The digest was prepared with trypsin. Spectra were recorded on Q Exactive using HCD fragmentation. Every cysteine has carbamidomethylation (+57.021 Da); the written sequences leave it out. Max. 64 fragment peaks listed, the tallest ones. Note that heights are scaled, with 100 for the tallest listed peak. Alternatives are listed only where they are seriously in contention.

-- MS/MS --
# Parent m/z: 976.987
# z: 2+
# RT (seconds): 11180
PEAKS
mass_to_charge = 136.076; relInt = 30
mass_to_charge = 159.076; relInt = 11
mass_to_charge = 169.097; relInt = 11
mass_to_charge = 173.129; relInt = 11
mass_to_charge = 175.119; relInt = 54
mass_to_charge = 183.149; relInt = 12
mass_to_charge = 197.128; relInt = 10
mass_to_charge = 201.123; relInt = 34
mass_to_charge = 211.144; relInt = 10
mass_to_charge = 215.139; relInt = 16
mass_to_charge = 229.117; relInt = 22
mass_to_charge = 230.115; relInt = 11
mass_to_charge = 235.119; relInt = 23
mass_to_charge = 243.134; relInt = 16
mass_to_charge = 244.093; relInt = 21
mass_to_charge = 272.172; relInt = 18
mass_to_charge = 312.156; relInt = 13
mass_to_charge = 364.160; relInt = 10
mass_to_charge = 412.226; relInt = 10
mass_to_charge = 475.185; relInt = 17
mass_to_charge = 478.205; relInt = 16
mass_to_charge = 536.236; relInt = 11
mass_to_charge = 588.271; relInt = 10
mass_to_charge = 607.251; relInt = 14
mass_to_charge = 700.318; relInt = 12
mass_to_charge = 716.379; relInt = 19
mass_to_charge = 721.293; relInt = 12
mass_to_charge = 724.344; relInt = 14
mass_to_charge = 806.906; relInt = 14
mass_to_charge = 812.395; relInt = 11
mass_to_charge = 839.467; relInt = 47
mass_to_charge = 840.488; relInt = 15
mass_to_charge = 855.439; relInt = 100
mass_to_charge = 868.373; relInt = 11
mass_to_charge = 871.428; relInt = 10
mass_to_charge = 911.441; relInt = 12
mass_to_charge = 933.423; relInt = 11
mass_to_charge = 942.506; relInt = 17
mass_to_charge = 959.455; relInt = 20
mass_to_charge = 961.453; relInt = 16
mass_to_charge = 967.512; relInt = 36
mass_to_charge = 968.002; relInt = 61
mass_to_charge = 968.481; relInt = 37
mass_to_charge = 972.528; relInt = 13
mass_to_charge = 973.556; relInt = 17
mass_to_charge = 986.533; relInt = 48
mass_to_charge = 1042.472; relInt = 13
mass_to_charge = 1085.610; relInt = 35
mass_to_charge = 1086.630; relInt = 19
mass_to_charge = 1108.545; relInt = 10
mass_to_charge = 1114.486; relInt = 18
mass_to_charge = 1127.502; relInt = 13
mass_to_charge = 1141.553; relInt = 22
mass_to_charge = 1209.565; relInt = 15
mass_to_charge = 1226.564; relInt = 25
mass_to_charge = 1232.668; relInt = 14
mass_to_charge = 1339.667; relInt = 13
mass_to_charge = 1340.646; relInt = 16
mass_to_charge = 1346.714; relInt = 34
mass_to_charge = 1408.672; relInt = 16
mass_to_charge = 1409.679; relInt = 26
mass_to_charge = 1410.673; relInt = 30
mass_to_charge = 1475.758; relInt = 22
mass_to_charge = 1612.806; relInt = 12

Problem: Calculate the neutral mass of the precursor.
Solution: By the relation M = (m/z − 1.00728) × 2, M is 1951.959 Da.

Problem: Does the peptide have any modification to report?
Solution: The answer is no.

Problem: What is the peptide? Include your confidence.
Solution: DQPHENFVFPEEVLPR
Confidence: confident

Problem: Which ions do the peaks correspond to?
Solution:
m/z 175.119: y1
m/z 244.093: b2
m/z 272.172: y2
m/z 364.160: int(PHE)
m/z 478.205: b4
m/z 607.251: b5
m/z 721.293: b6
m/z 724.344: int(PHENFV)
m/z 806.906: y13^2+
m/z 839.467: y7
m/z 855.439: y14^2+
m/z 986.533: y8
m/z 1085.610: y9
m/z 1114.486: b9
m/z 1232.668: y10
m/z 1346.714: y11
m/z 1475.758: y12
m/z 1612.806: y13